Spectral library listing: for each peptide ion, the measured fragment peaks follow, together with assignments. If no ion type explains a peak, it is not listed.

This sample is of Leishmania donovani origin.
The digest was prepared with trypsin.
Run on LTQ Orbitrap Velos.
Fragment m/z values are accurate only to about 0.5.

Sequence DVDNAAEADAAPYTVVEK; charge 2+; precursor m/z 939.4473
375.2 <6> <y3>
480.2 <13> <y9-H2O^2>
498.1 <3> <b5-NH3>
515.2 <24> <b5>
569.2 <5> <b6-NH3>
575.3 <17> <y5>
586.3 <7> <b6>
698.2 <9> <b7-NH3>
715.3 <15> <b7>
769.3 <7> <b8-NH3>
786.2 <15> <b8>
835.4 <100> <y7>
883.3 <7> <b9-H2O>
901.4 <13> <b9>
906.4 <81> <y8>
955.3 <9> <b10-NH3>
956.1 <3> <b10-NH3 iso1>
972.4 <28> <b10>
977.4 <30> <y9>
1026.4 <8> <b11-NH3>
1043.4 <55> <b11>
1092.6 <65> <y10>
1163.5 <54> <y11>
1292.5 <15> <y12>
1303.5 <4> <b13>
1345.6 <5> <y13-H2O>
1363.6 <23> <y13>
1386.6 <3> <b14-H2O>
1503.6 <11> <b15>
1602.7 <9> <b16>
Est. probability: 0.98

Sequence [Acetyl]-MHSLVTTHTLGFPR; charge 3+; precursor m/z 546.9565
174.1 <3> <b1>
175.1 <7> <y1>
272.1 <5> <y2>
293.1 <9> <b2-H2O>
311.1 <31> <b2>
380.1 <8> <b3-H2O>
398.1 <16> <b3>
476.2 <100> <y4>
493.2 <20> <b4-H2O>
511.3 <14> <b4>
555.9 <10> <y10-H2O^2>
589.4 <62> <y5>
610.4 <32> <b5>
621.4 <15> <y11^2>
655.9 <11> <y12-H2O^2>
665.3 <20> <y12^2>
690.4 <83> <y6>
693.3 <17> <b6-H2O>
711.3 <4> <b6>
827.4 <3> <y7>
928.6 <4> <y8>
1029.6 <7> <y9>
Est. probability: 0.99

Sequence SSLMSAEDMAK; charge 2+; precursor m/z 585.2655
175.0 <7> <b2>
270.1 <37> <b3-H2O>
288.0 <23> <b3>
331.2 <3> <y3-H2O>
349.2 <5> <y3>
391.1 <4> <a4>
401.2 <7> <b4-H2O>
419.1 <24> <b4>
464.2 <10> <y4>
488.2 <11> <b5-H2O>
506.1 <9> <b5>
593.3 <11> <y5>
664.3 <30> <y6>
706.3 <6> <b7>
733.3 <10> <y7-H2O>
751.2 <100> <y7>
821.4 <4> <b8>
864.3 <13> <y8-H2O>
882.3 <62> <y8>
977.4 <3> <y9-H2O>
995.4 <15> <y9>
1023.5 <6> <b10>
Est. probability: 0.99

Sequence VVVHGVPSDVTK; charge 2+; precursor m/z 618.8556
248.3 <15> <y2>
298.3 <9> <b3>
330.3 <10> <y3-NH3>
347.3 <10> <y3>
407.3 <12> <a4>
435.3 <15> <b4>
445.2 <10> <y4-NH3>
531.3 <8> <y5-H2O>
569.4 <9> <y11^2>
574.3 <8> <b6-NH3>
591.5 <44> <b6>
592.3 <6> <b6 iso1>
646.4 <82> <y6>
745.4 <17> <y7>
802.5 <100> <y8>
890.5 <7> <b9>
939.5 <35> <y9>
Est. probability: 0.99

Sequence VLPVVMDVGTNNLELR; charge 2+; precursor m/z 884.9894
288.2 <8> <y2>
399.3 <7> <y3-H2O>
409.3 <4> <b4>
417.2 <17> <y3>
508.3 <15> <b5>
530.3 <4> <y4>
611.3 <5> <a6>
639.4 <13> <b6>
644.3 <20> <y5>
736.3 <7> <b7-H2O>
740.4 <13> <y6-H2O>
754.3 <18> <b7>
758.4 <21> <y6>
853.4 <51> <b8>
859.4 <31> <y7>
892.5 <14> <b9-H2O>
898.5 <16> <y8-H2O>
910.6 <11> <b9>
916.4 <100> <y8>
997.6 <7> <y9-H2O>
1011.5 <6> <b10>
1015.5 <25> <y9>
1016.6 <4> <y9 iso1>
1108.6 <7> <b11-NH3>
1112.5 <6> <y10-H2O>
1125.7 <4> <b11>
1130.6 <33> <y10>
1243.6 <6> <y11-H2O>
1261.6 <35> <y11>
1334.7 <6> <b13-H2O>
1352.7 <21> <b13>
1360.6 <17> <y12>
1481.8 <12> <b14>
1594.9 <13> <b15>
Est. probability: 0.99